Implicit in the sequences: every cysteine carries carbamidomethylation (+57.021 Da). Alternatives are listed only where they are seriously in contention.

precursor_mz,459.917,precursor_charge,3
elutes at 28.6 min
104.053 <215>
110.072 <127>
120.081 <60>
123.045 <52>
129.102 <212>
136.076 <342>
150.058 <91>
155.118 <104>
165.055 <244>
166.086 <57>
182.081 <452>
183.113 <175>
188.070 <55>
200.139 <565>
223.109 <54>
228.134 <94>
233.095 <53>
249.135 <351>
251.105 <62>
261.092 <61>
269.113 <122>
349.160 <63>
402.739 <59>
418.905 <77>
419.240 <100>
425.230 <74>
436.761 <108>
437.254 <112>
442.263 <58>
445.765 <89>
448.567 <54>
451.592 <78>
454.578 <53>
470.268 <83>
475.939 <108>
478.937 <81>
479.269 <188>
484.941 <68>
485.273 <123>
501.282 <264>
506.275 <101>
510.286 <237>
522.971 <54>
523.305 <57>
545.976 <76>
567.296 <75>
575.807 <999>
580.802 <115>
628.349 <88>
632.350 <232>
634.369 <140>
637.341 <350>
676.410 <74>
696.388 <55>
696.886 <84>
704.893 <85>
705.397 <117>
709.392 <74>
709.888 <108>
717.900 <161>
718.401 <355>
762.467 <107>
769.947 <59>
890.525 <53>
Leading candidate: NLMEQKKRVTM
Chance of being right: 0.99
Also possible: none in contention
Formula: C57H104N18O17S2; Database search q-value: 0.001; Protein: Beta-adducin (ADD2, P35612); Species: Homo sapiens; Observed mass: 1376.729 Da; Peptide ends: one end was not made by the enzyme
Fragment matches: y1 150.058 | y2 251.105 | y4 506.275 | y5 634.369 | y6 762.467 | y7 890.525 | y7^2 445.765 | y8^2 510.286 | y9^2 575.807 | y10^2 632.350 | b2 228.134 | y2-H2O 233.095 | y7-H2O^2 436.761 | y7-NH3^2 437.254 | y8-H2O^2 501.282 | y9-NH3^2 567.296 | a2 200.139 | imm. M 104.053

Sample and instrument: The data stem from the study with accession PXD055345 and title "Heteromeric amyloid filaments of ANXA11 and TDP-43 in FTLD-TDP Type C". Sample origin: Homo sapiens. Recorded for this sample: material: prefrontal cortex, sarkosyl-insoluble filament extract; clinical group: FTLD-TDP type C; extract: sarkosyl-insoluble, chymotrypsin digest; fraction: 4. Enzymatic digestion was performed using chymotrypsin. Acquisition details: instrument Q Exactive Plus, fragmentation HCD.